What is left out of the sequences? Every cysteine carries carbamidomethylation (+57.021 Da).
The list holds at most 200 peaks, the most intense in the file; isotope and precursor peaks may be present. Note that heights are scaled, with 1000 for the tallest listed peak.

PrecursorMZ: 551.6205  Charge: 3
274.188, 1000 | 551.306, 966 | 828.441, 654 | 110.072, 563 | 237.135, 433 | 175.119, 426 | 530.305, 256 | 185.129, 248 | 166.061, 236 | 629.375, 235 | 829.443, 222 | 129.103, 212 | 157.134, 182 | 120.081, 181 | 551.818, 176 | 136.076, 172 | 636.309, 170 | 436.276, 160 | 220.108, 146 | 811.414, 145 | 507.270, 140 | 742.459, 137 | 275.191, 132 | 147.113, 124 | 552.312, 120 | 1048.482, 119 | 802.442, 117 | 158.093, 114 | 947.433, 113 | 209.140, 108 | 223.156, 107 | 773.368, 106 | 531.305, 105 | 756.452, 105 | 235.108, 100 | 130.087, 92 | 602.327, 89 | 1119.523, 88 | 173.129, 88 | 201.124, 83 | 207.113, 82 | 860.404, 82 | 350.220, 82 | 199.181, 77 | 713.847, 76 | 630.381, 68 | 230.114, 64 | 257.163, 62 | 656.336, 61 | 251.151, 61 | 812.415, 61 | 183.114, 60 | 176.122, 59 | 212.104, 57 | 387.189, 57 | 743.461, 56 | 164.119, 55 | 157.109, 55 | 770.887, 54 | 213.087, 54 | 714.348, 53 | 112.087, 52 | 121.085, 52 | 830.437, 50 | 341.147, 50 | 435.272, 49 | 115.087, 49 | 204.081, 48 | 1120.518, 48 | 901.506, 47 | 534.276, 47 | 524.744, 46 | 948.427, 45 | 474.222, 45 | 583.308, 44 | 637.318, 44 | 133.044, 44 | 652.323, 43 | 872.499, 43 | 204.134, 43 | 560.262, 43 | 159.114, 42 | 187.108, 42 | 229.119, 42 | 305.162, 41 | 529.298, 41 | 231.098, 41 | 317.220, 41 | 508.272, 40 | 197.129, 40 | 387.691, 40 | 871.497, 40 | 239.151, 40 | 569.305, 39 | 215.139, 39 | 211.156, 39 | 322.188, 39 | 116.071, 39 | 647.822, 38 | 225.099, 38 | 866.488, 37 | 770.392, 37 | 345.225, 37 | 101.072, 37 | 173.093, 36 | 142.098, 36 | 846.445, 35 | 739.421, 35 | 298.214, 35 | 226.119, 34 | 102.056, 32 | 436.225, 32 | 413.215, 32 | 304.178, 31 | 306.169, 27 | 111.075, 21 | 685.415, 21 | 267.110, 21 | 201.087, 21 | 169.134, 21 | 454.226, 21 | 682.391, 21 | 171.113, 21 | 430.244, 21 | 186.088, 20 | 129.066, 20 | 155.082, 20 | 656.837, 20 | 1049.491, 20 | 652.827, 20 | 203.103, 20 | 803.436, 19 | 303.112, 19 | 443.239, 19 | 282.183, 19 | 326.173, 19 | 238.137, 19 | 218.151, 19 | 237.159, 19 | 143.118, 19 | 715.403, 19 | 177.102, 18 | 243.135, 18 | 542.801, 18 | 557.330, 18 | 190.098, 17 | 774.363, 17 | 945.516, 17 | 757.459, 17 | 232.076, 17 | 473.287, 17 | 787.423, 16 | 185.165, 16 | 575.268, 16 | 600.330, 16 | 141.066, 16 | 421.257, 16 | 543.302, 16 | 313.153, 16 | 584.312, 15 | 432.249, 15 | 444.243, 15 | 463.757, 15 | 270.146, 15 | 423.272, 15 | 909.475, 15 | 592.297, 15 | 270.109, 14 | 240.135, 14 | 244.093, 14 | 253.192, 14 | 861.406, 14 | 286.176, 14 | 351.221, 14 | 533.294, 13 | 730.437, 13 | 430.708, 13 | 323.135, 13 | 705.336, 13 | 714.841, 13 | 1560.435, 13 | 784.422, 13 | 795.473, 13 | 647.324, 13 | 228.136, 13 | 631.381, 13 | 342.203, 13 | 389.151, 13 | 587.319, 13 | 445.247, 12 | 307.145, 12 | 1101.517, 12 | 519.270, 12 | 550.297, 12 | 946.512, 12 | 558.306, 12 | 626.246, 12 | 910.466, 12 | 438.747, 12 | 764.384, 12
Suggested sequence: VHIALATSSHEANFR
Est. probability: 99%
Modifications: none | Chemical formula: C72H113N23O22 | Calculated mass: 1651.8431 Da | Error: -2.0 ppm | Share of listed intensity explained: 27% | Organism: Neurospora crassa | Precursor neutral mass: 1651.840 Da | Residues the ladder does not order: V1-H2
Peak labels: {"110.072": "H immonium", "237.135": "b2", "175.119": "y1", "120.081": "F immonium", "636.309": "y5", "507.270": "y4", "1048.482": "y9", "158.093": "y1-NH3", "947.433": "y8", "209.140": "a2", "773.368": "y6", "1119.523": "y10", "860.404": "y7", "350.220": "b3", "176.122": "y1 isotope", "387.189": "y6(2+)", "157.109": "y1-H2O", "112.087": "R-NH3 immonium", "435.272": "int HIAL", "1120.518": "y10 isotope", "524.744": "y9(2+)", "474.222": "y8(2+)", "637.318": "y5 isotope", "652.323": "y12(2+)", "560.262": "y10(2+)", "305.162": "y2-NH3", "508.272": "y4 isotope", "387.691": "y6(2+) isotope", "322.188": "y2", "298.214": "int IAL", "102.056": "E immonium", "436.225": "y3", "304.178": "y2-H2O", "111.075": "H immonium isotope", "1049.491": "y9 isotope", "652.827": "y12(2+) isotope", "238.137": "b2 isotope", "421.257": "b4", "861.406": "y7 isotope", "286.176": "int LAT", "351.221": "b3 isotope", "430.708": "y7(2+)", "1101.517": "y10-H2O"}

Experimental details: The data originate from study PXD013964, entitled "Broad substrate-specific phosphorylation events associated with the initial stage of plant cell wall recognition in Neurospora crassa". The specimen is from Neurospora crassa. Conditions of this sample: strain: FGSC 2489; genotype: wild type; medium: Vogel's salts, pre-grown on 2% sucrose; treatment: D-galacturonic acid + L-rhamnose; dose: 1 mM each; time: 2 minute. Enzymatic digestion was performed using trypsin. Run on Q Exactive.